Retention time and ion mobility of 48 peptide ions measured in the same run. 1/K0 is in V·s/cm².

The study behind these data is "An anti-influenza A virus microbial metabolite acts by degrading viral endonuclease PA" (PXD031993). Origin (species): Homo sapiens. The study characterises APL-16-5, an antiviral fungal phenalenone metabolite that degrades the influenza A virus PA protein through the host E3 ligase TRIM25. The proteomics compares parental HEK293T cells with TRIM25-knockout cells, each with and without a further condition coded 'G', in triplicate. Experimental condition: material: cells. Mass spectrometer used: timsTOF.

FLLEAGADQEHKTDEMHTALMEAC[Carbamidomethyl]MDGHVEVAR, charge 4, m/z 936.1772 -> 1/K0 1.145, RT 55.3 min
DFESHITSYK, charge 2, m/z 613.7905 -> 1/K0 0.924, RT 27.3 min
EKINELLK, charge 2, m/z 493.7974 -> 1/K0 0.837, RT 24.4 min
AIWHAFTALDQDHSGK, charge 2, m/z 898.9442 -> 1/K0 1.174, RT 44.8 min
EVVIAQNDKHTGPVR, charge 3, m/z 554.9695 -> 1/K0 0.844, RT 11.8 min
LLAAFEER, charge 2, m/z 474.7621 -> 1/K0 0.827, RT 38.7 min
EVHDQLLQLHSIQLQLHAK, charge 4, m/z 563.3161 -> 1/K0 0.847, RT 52.1 min
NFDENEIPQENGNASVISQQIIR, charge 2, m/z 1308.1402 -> 1/K0 1.326, RT 60.7 min
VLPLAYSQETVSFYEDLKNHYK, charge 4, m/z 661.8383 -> 1/K0 0.892, RT 73.1 min
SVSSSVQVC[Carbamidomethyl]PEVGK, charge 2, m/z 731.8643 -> 1/K0 0.985, RT 26.7 min
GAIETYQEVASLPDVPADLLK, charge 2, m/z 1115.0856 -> 1/K0 1.276, RT 81.7 min
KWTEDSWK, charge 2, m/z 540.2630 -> 1/K0 0.885, RT 20.8 min
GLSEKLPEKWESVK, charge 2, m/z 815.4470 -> 1/K0 1.085, RT 32.9 min
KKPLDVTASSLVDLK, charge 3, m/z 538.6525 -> 1/K0 0.807, RT 42.4 min
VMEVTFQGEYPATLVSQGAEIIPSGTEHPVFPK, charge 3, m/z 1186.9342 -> 1/K0 1.305, RT 80.2 min
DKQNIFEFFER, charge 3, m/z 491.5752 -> 1/K0 0.771, RT 71.0 min
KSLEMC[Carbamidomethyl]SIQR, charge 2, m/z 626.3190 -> 1/K0 0.943, RT 17.5 min
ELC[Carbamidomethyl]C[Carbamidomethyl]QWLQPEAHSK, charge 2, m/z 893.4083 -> 1/K0 1.092, RT 38.3 min
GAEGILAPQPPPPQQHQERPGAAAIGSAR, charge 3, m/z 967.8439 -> 1/K0 1.005, RT 32.6 min
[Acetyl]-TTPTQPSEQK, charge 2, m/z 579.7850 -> 1/K0 0.902, RT 9.9 min
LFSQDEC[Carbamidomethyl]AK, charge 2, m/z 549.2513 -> 1/K0 0.894, RT 15.6 min
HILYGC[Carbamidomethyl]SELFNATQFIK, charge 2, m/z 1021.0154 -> 1/K0 1.213, RT 70.9 min
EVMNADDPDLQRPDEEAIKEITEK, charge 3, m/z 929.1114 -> 1/K0 1.028, RT 49.5 min
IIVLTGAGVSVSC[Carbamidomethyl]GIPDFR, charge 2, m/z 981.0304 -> 1/K0 1.283, RT 78.0 min
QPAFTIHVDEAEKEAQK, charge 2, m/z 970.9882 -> 1/K0 1.251, RT 32.6 min
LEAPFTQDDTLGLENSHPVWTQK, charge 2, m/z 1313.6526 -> 1/K0 1.329, RT 64.4 min
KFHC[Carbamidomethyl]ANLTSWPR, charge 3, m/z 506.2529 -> 1/K0 0.790, RT 28.1 min
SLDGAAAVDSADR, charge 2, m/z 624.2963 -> 1/K0 0.920, RT 20.0 min
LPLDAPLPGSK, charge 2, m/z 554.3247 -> 1/K0 0.912, RT 46.7 min
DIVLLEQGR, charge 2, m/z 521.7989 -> 1/K0 0.853, RT 46.5 min
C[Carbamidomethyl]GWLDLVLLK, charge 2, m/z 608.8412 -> 1/K0 0.940, RT 87.2 min
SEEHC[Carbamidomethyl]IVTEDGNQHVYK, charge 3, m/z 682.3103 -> 1/K0 0.932, RT 15.0 min
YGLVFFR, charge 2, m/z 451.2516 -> 1/K0 0.803, RT 65.2 min
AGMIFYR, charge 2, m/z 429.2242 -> 1/K0 0.770, RT 39.6 min
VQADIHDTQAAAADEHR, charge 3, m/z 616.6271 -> 1/K0 0.912, RT 11.2 min
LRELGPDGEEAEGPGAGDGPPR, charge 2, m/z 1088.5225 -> 1/K0 1.200, RT 25.9 min
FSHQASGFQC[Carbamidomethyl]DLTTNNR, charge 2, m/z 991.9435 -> 1/K0 1.152, RT 25.7 min
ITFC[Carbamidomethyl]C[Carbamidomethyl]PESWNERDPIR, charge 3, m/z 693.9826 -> 1/K0 0.907, RT 50.8 min
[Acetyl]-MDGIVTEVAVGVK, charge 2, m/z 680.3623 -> 1/K0 1.002, RT 80.5 min
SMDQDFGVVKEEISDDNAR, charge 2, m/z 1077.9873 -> 1/K0 1.227, RT 48.6 min
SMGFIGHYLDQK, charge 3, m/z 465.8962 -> 1/K0 0.791, RT 49.2 min
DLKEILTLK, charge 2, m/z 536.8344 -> 1/K0 0.894, RT 57.3 min
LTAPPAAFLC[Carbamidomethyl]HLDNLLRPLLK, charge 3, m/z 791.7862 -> 1/K0 1.030, RT 89.6 min
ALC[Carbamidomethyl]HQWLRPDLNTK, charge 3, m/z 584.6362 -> 1/K0 0.852, RT 33.7 min
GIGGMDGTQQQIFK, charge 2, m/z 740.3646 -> 1/K0 1.014, RT 43.2 min
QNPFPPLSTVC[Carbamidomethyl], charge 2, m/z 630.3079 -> 1/K0 0.927, RT 64.4 min
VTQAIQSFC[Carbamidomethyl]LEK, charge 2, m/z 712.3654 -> 1/K0 1.002, RT 43.9 min
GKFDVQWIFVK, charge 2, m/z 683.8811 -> 1/K0 0.977, RT 67.9 min